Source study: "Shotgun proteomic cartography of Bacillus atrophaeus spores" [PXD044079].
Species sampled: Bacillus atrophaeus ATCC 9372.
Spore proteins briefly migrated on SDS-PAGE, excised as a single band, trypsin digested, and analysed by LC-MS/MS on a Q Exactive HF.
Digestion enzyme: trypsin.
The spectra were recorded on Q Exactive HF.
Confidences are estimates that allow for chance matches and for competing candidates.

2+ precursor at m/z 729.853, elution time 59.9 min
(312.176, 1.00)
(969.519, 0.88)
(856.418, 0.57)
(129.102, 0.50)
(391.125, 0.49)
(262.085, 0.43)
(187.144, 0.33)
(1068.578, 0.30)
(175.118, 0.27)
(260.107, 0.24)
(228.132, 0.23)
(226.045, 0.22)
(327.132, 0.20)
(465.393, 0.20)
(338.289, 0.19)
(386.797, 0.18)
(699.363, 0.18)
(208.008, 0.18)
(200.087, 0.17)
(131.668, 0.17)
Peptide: M[+15.9949]NEVLNTLTDHR (99%)
Modified residues: oxidation on M1
Chemical formula: C59H99N19O22S
Calculated mass: 1457.6933 Da
Share of listed intensity explained: 63%
Protein: NADPH-FMN oxidoreductase (Nitroreductase) (BATR1942_20640, A0ABM5M4F0)
Organism: Bacillus atrophaeus
Measured neutral mass: 1457.691 Da
Order taken from the database: M1-N2, N6-D10
Ion assignments:
ion	m/z
y1	175.118
int LN	228.132
b2	262.085
y2	312.176
b3-CH4SO	327.132
b3	391.125
y7	856.418
y8	969.519
y9	1068.578